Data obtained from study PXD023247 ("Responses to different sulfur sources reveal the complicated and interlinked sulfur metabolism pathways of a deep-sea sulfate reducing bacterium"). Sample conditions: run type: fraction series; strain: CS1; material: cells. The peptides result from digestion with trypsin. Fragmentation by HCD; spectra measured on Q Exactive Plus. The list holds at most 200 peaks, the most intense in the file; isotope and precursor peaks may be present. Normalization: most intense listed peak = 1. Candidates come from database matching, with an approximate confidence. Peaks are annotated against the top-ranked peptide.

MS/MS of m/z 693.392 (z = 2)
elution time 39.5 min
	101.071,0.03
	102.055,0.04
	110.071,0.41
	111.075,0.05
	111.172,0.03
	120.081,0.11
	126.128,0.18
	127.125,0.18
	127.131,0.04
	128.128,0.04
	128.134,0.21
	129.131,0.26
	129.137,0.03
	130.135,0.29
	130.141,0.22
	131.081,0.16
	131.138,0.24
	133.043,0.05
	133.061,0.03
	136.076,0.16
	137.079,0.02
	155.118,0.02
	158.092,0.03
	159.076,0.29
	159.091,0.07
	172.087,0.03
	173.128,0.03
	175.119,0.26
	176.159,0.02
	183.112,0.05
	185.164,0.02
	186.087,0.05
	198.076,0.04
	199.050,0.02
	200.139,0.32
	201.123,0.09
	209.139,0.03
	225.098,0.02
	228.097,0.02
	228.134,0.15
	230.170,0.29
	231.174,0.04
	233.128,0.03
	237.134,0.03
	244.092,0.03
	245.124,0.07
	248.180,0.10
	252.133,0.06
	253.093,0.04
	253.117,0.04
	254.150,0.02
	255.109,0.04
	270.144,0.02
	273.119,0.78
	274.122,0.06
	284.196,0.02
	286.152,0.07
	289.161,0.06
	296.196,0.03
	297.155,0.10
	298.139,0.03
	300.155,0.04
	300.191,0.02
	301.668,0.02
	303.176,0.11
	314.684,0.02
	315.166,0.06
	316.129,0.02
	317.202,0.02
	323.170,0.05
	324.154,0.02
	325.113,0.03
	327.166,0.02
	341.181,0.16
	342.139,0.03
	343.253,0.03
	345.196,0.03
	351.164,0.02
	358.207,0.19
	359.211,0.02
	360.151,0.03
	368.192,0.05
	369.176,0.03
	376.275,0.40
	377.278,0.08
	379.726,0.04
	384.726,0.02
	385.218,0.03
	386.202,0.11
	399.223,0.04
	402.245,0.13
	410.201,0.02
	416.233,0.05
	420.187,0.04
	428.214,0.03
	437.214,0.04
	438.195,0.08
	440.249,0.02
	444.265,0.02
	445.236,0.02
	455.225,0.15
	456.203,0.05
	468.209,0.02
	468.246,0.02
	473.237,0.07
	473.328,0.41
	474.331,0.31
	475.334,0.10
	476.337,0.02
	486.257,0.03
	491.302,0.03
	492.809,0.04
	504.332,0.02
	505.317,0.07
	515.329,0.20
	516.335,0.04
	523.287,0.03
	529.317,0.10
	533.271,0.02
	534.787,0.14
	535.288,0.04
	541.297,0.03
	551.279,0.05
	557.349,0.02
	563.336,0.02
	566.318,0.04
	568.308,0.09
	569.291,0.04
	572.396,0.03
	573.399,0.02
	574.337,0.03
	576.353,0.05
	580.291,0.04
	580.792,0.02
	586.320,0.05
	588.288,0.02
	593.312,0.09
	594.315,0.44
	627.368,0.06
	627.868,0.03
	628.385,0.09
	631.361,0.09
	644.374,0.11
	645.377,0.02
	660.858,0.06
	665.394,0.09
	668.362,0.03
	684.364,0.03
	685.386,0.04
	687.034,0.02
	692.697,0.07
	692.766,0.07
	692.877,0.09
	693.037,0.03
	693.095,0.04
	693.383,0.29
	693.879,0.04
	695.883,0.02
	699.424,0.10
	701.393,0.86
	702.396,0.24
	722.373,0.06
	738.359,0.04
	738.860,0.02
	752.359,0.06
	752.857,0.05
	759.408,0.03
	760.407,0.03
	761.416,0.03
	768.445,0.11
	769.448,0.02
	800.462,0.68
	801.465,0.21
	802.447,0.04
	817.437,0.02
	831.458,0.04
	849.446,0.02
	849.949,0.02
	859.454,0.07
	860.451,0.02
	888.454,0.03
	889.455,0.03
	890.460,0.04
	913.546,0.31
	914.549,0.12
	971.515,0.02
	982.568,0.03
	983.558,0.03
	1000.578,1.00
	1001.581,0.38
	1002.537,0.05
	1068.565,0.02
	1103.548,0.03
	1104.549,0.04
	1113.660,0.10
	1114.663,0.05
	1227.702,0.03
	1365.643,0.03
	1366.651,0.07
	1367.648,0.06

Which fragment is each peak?
y1+ +R at 175.119 | y2+ +Q at 303.176 | y3+ +V at 402.245 | y4+ +L at 515.329 | y5+ +E at 644.374 | y6+ +G at 701.393 | y7+ +V at 800.462 | y8+ +L at 913.546 | y9+ +S at 1000.578 | y10+ +I at 1113.660 | y11+ +N at 1227.702 | b2+ +SA at 159.076 | b3+ +N at 273.119 | b4+ +I at 386.202 | b5+ +S at 473.237 | b6+ +L at 586.320 | b7+ +V at 685.386 | y1-NH3+ at 158.092 | y2-NH3+ at 286.152 | y3-NH3+ at 385.218 | y6-NH3+ at 684.364 | y9-H2O+ at 982.568 | y9-NH3+ at 983.558 | b3-H2O+ at 255.109 | b4-H2O+ at 368.192 | b4-NH3+ at 369.176 | b5-H2O+ at 455.225 | b5-NH3+ at 456.203 | b6-H2O+ at 568.308 | b6-NH3+ at 569.291 | b7-NH3+ at 668.362 | a3+ at 245.124 | a4+ at 358.207 | a5+ at 445.236 | int. IS-CO at 173.128 | int. IS-H2O at 183.112 | int. AN at 186.087 | int. NI-CO at 200.139 | int. IS at 201.123 | int. NI at 228.134 | int. NIS-H2O at 297.155 | int. GEL at 300.155 | int. SLV at 300.191 | int. NIS at 315.166 | int. LVGE at 399.223 | imm Q at 101.071 | imm E at 102.055 | reporter at 126.128 | reporter at 127.125 | reporter at 127.131 | reporter at 128.128 | reporter at 128.134 | reporter at 129.131 | reporter at 129.137 | reporter at 130.135 | reporter at 130.141 | reporter at 131.138 | b3+ 13C at 274.122 | a4+ 13C at 359.211 | y4+ 13C at 516.335 | y5+ 13C at 645.377 | y6+ 13C at 702.396 | y7+ 13C at 801.465 | y8+ 13C at 914.549 | y9+ 13C at 1001.581 | y10+ 13C at 1114.663

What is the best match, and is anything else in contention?
SANISLVGELVQR - very strong, 99%

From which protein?
DNA-directed RNA polymerase subunit alpha (rpoA, A0A6P1ZEJ3), residues 282 to 294.

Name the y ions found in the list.
y1, y2, y3, y4, y5, y6, y7, y8, y9, y10 and y11.

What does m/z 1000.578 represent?
The ion observed at m/z 1000.578 is y9+. It represents the last 9 residues (SLVGELVQR), charge 1+.